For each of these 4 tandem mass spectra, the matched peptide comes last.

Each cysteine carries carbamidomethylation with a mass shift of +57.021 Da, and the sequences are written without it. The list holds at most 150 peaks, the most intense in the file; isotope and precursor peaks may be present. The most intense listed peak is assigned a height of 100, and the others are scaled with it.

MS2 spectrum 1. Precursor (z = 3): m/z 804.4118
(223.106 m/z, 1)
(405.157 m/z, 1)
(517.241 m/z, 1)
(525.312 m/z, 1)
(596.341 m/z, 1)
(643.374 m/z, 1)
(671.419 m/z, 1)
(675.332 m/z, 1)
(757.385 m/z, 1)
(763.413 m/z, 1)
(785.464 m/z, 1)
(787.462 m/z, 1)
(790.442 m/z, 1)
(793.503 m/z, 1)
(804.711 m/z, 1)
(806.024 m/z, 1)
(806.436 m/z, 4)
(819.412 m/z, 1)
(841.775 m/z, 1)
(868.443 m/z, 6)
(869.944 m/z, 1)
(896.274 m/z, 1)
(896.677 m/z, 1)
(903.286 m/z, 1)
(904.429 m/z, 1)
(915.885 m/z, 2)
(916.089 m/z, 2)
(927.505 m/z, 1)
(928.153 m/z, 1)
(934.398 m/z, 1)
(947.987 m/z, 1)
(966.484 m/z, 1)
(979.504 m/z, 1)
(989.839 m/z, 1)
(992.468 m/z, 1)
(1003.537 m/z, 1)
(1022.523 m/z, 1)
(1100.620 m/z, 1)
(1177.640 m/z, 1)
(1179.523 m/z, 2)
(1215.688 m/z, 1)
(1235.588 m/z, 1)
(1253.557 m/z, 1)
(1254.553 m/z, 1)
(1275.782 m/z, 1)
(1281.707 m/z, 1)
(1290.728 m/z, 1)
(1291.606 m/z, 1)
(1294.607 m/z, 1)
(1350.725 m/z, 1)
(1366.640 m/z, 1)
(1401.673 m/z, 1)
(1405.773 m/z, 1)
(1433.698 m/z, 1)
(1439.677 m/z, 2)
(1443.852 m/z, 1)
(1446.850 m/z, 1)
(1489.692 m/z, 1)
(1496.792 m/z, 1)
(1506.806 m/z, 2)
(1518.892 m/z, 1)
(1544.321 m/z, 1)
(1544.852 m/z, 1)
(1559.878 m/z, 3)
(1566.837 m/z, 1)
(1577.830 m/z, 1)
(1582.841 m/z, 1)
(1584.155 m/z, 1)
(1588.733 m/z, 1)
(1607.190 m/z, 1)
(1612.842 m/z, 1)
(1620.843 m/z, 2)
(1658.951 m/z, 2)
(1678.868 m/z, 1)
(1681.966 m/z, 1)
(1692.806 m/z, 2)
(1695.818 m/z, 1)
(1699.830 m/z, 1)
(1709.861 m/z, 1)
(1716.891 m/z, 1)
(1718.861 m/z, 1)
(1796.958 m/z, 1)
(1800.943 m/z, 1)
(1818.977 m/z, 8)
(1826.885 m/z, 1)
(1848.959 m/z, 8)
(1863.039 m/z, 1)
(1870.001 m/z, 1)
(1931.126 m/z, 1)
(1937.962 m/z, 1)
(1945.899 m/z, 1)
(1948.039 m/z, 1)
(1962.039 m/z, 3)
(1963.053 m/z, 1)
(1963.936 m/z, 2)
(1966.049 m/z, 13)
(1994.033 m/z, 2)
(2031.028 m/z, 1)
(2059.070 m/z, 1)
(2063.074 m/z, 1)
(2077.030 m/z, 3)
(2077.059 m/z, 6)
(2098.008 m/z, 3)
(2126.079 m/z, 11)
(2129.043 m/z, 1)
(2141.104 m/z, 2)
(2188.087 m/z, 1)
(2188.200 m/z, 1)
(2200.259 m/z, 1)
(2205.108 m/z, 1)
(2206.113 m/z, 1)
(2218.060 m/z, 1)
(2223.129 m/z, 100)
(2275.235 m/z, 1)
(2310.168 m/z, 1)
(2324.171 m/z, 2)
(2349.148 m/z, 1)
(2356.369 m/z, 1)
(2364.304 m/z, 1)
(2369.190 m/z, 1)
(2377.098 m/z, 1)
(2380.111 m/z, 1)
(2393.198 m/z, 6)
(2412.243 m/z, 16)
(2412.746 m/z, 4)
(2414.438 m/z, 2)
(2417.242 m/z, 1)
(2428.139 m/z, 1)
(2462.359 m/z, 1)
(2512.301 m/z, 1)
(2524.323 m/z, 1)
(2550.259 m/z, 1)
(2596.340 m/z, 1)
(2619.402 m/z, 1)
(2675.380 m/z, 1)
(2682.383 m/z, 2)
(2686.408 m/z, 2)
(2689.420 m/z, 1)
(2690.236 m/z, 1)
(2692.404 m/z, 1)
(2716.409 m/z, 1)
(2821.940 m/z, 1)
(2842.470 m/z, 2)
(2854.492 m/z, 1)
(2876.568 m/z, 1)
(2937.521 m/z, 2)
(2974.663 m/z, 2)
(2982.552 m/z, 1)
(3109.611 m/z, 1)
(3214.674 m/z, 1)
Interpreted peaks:
- y17, 2223.129
- y15, 1966.049
- y16, 2126.079
- y14, 1818.977
- y12, 1559.878
- y18, 2324.171
- y13, 1658.951
- y17-NH3, 2206.113
- y6, 785.464
- y4, 525.312
- int(PCF), 405.157
Leading candidate: STPCFCVNRPFIFFIQHIK
How sure: 90%
Cleavages seen: 9 of 18
From protein: SPI3C (Serpinb6c, Q8VHQ0)
Organism: Mus musculus
Order not shown by the fragments: N8-F13, F14-I15, Q16-K19

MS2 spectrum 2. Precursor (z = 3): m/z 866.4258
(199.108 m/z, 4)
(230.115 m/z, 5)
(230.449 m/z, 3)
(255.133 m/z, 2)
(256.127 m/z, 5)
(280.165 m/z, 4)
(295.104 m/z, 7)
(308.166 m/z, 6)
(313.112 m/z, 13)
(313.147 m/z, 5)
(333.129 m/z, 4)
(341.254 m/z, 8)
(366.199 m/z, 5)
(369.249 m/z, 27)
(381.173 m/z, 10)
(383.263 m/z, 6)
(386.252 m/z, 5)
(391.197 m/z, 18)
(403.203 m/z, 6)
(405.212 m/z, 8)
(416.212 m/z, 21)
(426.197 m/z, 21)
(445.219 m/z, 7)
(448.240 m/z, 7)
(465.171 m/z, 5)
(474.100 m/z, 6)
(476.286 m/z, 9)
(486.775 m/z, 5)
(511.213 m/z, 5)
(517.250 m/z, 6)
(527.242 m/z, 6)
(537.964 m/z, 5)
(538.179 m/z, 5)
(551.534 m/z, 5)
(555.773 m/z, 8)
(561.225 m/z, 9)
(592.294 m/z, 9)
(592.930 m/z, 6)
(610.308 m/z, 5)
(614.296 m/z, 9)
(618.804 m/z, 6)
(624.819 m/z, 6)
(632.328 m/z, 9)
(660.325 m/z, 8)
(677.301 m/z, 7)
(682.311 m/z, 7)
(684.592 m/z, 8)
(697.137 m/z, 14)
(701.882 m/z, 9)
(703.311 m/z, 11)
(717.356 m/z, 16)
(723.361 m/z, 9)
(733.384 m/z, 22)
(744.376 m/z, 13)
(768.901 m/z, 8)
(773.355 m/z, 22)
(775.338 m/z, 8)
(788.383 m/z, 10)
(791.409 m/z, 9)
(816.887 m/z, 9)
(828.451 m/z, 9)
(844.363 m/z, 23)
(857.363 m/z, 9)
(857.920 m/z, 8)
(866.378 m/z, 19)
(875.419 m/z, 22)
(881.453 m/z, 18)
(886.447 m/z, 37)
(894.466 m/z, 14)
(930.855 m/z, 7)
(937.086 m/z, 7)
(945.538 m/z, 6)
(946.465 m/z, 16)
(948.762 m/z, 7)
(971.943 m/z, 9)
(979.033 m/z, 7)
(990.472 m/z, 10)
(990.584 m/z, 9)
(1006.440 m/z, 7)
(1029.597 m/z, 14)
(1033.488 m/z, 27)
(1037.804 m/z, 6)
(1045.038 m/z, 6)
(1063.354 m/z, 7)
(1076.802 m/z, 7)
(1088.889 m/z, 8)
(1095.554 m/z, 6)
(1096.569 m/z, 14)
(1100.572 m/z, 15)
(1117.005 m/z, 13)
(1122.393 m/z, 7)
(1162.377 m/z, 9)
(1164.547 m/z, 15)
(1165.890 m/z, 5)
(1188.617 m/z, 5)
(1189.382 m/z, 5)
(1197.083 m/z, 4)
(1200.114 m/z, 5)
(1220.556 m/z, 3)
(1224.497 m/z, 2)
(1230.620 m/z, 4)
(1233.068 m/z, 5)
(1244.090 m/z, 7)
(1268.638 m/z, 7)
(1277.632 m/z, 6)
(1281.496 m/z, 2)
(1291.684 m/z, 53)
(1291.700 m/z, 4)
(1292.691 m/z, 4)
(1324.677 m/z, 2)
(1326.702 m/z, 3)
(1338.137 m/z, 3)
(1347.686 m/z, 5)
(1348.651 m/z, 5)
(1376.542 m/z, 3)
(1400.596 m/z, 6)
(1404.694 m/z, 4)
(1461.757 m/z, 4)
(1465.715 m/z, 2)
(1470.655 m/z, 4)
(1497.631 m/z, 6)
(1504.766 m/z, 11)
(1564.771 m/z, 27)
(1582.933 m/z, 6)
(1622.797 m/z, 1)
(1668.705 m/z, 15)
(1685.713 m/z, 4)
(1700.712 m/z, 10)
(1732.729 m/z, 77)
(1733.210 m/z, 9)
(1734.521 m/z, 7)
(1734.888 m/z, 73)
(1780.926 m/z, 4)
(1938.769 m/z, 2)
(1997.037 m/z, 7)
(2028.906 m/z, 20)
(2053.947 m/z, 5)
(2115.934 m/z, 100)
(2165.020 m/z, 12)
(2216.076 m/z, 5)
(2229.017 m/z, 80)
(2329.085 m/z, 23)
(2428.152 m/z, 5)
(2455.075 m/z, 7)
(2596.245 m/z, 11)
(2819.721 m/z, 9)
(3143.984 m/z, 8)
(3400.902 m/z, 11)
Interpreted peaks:
- y19, 2115.934
- y20, 2229.017
- b4, 369.249
- y10, 1033.488
- b14, 1564.771
- y8, 875.419
- y18, 2028.906
- y6, 717.356
- y9, 946.465
- y21 2+, 1164.547
- y20-CH4SO, 2165.020
- y7, 788.383
- a4, 341.254
- y18-NH3 2+, 1006.440
- y10 2+, 517.250
- int(ASA), 230.115
- b13, 1465.715
Leading candidate: IGVVISSYM[Oxidation]HFTNVSASADQALDR
How sure: 90%
Cleavages seen: 10 of 23
From protein: Tensin-3 (Tns3, Q5SSZ5)
Organism: Mus musculus
Order not shown by the fragments: I1-V3, S7-N13, D19-R24

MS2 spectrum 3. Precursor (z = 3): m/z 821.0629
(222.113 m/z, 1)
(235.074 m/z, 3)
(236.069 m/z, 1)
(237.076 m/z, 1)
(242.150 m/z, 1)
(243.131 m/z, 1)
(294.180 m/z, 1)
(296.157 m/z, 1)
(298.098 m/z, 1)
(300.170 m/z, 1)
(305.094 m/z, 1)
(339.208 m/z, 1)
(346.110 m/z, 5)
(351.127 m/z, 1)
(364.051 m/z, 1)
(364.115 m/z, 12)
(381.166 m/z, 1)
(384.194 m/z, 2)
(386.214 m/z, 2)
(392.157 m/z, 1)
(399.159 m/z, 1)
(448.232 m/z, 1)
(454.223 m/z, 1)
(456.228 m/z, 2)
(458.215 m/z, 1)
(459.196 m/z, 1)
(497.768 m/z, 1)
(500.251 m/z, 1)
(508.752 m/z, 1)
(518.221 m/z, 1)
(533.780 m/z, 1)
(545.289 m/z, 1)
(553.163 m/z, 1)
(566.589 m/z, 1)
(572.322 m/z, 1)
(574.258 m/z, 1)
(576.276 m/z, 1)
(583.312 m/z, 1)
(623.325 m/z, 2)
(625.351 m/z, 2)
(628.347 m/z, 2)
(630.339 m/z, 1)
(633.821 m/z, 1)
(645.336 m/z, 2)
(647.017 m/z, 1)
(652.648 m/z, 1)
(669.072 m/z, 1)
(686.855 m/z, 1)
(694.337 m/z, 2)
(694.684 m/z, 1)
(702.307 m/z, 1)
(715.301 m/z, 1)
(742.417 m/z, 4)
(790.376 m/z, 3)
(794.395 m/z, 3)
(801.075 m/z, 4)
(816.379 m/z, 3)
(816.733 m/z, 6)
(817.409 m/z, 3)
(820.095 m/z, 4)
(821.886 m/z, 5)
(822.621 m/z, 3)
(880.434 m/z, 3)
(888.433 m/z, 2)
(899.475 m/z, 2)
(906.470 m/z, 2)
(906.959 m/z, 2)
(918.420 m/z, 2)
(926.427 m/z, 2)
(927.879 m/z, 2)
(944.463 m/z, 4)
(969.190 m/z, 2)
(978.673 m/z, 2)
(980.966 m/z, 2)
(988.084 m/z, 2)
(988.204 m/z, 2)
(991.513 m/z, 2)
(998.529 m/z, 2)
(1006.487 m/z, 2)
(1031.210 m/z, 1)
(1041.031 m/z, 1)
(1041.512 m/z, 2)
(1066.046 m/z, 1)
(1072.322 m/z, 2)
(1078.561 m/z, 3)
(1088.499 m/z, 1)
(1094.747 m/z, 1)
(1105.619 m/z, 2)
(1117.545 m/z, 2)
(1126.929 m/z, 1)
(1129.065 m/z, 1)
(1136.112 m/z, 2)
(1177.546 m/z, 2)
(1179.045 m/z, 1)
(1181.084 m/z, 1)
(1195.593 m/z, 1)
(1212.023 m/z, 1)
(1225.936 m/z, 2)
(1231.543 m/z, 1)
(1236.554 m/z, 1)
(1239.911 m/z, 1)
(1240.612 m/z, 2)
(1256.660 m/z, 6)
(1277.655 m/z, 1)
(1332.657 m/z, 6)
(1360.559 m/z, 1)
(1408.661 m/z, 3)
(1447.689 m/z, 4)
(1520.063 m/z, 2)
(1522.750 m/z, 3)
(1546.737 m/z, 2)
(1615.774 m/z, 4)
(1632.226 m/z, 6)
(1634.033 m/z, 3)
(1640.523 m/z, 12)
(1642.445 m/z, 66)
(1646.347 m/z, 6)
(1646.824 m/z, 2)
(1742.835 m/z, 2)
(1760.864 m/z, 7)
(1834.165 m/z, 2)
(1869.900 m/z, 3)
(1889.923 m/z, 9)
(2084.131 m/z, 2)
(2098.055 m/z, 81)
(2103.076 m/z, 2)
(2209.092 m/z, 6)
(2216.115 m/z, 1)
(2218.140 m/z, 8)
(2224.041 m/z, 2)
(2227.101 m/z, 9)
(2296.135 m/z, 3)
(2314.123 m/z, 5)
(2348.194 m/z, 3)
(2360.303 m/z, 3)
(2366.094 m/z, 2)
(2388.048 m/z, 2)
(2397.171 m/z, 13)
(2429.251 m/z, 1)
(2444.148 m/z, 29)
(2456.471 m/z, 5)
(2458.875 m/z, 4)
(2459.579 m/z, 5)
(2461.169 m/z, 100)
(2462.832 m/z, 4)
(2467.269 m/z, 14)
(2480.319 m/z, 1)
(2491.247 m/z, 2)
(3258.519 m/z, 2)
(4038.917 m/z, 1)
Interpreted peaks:
- parent, 2461.169
- y19, 2098.055
- b3, 364.115
- y20, 2227.101
- y20-H2O, 2209.092
- y12, 1332.657
- y21, 2314.123
- b3-H2O, 346.110
- y17 2+, 944.463
- y7, 742.417
- y13, 1447.689
- y16 2+, 880.434
- b2, 235.074
- y21-H2O, 2296.135
- y17-H2O, 1869.900
- y14, 1546.737
- y3, 386.214
- y16-NH3, 1742.835
- b6, 702.307
- b5, 574.258
- y11, 1195.593
Leading candidate: M[Oxidation]SEPLQNVVDHMANHLGVSPNR
How sure: 90%
Cleavages seen: 11 of 21
From protein: NFATC2-interacting protein (Nfatc2ip, O09130)
Organism: Mus musculus
Order not shown by the fragments: P4-L5, N7-V8, M12-H15, L16-S19, P20-R22

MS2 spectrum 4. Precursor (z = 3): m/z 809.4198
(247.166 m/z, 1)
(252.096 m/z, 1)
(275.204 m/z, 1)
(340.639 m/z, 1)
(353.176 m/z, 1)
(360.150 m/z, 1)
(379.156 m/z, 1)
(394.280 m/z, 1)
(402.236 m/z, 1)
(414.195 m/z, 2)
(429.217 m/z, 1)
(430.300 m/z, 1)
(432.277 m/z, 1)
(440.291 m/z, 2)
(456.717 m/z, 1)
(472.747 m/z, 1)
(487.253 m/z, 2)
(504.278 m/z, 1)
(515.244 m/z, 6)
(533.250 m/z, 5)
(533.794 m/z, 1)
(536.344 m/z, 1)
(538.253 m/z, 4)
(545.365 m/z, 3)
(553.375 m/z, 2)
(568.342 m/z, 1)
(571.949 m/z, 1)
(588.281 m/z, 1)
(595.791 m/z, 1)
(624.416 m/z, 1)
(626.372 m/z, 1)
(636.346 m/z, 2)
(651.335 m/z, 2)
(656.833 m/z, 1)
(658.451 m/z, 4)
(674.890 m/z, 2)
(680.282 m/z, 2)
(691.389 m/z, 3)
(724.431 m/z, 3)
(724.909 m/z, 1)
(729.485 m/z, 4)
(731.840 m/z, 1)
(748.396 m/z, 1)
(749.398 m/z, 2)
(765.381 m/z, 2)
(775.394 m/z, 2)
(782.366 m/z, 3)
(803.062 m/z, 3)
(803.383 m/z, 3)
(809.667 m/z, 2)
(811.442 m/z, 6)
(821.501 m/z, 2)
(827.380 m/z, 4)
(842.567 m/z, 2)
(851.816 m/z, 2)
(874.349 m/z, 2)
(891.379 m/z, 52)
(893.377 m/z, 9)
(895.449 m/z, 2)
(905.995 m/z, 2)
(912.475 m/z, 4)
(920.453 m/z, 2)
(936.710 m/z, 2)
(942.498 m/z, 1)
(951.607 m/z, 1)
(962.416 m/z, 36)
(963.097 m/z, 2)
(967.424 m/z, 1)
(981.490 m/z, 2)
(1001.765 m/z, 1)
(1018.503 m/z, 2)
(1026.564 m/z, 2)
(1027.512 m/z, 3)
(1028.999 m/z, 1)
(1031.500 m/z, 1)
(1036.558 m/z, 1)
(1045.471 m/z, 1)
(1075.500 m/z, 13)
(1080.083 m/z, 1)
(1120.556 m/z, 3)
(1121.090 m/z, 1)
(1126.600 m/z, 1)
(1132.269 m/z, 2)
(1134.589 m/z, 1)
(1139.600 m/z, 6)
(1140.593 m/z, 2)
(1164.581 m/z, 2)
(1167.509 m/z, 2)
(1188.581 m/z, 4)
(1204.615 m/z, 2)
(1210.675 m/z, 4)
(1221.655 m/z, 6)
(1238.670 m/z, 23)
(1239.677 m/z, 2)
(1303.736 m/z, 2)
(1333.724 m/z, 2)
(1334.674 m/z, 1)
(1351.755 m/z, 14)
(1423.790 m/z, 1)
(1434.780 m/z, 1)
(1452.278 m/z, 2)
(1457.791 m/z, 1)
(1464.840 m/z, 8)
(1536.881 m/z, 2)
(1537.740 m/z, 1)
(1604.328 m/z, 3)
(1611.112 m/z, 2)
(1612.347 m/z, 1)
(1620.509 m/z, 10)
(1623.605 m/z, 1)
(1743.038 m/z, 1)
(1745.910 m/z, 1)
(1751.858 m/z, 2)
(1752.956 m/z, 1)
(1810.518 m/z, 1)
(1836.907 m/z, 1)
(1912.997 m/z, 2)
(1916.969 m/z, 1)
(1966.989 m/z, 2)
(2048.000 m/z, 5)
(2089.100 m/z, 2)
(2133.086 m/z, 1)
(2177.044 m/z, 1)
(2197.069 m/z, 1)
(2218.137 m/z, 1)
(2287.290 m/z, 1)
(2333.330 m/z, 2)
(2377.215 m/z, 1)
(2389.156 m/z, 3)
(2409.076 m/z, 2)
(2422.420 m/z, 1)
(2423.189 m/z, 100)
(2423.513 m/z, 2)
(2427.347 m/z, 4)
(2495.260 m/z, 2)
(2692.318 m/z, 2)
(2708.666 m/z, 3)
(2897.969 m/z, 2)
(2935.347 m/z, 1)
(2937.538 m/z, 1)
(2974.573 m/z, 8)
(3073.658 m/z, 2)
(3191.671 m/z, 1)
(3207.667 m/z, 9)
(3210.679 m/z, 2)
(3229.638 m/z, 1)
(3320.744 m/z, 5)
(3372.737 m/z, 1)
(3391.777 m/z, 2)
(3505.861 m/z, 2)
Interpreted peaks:
- y7, 891.379
- y8, 962.416
- b12, 1238.670
- b13, 1351.755
- y9, 1075.500
- b14, 1464.840
- b12-NH3, 1221.655
- b5, 515.244
- b11, 1139.600
- y4, 533.250
- y7-CH4SO, 827.380
- y10, 1188.581
- a12, 1210.675
- b9, 912.475
- y9 2+, 538.253
- b8-NH3, 782.366
- b12 iso1, 1239.677
- b9-NH3, 895.449
- a5, 487.253
- y5, 680.282
- y7-NH3, 874.349
- b20-H2O, 2133.086
Leading candidate: ADTNLGNILLNVLIAPNM[Oxidation]PCTR
How sure: 90%
Cleavages seen: 9 of 21
From protein: Nuclear pore complex protein Nup50 (Nup50, Q9JIH2)
Organism: Mus musculus
Order not shown by the fragments: A1-L5, G6-L9, L10-N11, P16-N17, P19-R22

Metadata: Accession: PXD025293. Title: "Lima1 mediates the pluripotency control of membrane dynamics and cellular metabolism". Sampled organism(s): Mus musculus. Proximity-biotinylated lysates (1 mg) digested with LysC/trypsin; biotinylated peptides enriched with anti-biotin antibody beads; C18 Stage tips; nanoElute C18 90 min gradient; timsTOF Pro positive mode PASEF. The digest was prepared with trypsin. The data come from timsTOF Pro. Note that fragments of known charge are reported as if singly charged.